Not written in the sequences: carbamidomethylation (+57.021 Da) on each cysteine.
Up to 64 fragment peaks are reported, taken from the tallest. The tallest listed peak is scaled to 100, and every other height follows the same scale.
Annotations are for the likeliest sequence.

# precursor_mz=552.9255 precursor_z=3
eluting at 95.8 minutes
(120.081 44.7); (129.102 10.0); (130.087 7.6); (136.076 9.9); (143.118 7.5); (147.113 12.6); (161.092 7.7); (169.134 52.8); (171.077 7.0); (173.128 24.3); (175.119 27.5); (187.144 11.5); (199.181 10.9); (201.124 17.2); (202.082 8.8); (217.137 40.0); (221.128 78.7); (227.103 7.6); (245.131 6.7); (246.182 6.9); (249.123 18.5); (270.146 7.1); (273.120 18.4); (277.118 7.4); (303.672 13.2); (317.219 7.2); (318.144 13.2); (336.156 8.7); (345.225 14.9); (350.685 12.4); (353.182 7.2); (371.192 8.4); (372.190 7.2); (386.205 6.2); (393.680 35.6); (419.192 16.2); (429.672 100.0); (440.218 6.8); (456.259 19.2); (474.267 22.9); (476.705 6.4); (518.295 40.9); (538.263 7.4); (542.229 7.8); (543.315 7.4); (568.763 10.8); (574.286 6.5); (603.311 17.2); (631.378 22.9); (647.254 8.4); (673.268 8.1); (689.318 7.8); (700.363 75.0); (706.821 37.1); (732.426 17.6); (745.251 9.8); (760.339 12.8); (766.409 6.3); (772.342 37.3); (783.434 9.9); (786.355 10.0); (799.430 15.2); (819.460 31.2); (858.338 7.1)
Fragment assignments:
imm. F: 120.08
y1: 175.12
a2: 217.14
b2: 245.13
y3: 345.23
y6²⁺: 350.69
y4-H2O: 456.26
y4: 474.27
y8²⁺: 476.71
y10²⁺: 568.76
y5: 603.31
y6: 700.36
y12²⁺: 706.82
y13²⁺: 772.34
y7: 799.43
b7: 858.34
Best hit: IMFEIADVPEEVAR, carrying a calcium ion in place of two protons (+37.947 Da) at an undetermined site
Estimated confidence: good, 90%
Close rivals: nothing close
Protein match: Large ribosomal subunit protein uL16 (rplP, Q8DS20); Location: 102-115; Protein's organism: Streptococcus mutans

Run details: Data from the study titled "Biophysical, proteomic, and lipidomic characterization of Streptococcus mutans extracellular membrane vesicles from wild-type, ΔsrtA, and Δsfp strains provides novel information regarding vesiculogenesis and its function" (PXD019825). Organism(s): Streptococcus mutans serotype C. Experimental condition: material: cytoplasmic membrane; medium: Terleckyj defined medium; genotype: wild type. The digestion used trypsin. Mass spectrometer: Q Exactive HF.